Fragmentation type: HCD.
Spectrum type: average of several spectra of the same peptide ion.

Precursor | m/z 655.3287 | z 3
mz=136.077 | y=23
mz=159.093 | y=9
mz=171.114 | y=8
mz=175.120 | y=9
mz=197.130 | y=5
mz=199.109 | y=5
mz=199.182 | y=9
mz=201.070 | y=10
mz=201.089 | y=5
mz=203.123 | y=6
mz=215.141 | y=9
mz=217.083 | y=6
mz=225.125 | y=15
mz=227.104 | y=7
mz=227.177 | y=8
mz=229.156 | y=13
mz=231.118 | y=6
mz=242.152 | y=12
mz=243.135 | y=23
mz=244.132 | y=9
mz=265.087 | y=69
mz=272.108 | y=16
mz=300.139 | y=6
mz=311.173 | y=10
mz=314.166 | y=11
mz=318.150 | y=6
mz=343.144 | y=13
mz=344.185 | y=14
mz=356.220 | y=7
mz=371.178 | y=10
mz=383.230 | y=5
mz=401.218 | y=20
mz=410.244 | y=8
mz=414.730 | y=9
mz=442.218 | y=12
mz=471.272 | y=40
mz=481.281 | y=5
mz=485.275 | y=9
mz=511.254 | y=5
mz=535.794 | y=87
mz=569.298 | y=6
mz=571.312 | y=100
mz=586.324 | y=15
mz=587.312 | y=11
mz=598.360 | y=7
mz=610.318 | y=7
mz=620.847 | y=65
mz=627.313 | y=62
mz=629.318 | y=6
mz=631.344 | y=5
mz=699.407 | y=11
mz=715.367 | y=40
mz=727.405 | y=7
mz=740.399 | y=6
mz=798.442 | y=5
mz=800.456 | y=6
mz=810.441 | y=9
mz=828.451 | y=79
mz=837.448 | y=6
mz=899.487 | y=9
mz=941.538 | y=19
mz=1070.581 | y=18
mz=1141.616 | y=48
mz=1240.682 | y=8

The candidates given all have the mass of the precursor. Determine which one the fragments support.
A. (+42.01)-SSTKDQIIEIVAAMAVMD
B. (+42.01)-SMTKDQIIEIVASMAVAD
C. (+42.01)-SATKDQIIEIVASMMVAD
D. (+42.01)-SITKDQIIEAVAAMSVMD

D
Totals of matched b and y ions: 2 for A, 0 for B, 6 for C and 15 for D.

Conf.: very high, 99%
Ions assigned: [(171.11, "int. AV"), (199.18, "int. II-CO"), (201.09, "int. EA"), (203.12, "int. VM-CO"), (215.14, "a2"), (225.13, "b2-H2O"), (227.18, "int. II"), (231.12, "int. VM"), (242.15, "int. QI"), (243.14, "b2"), (244.13, "int. KD"), (265.09, "y2"), (300.14, "int. MSV-H2O"), (318.15, "int. MSV"), (344.19, "b3"), (356.22, "int. IIE"), (414.73, "b7(2+)"), (471.27, "b8(2+)"), (485.28, "int. KDQI"), (535.79, "b9(2+)"), (569.30, "b5-H2O"), (571.31, "b10(2+)"), (587.31, "b5"), (620.85, "b11(2+)"), (715.37, "b6"), (800.46, "a7"), (810.44, "b7-H2O"), (828.45, "b7"), (941.54, "b8"), (1070.58, "b9"), (1141.62, "b10"), (1240.68, "b11")]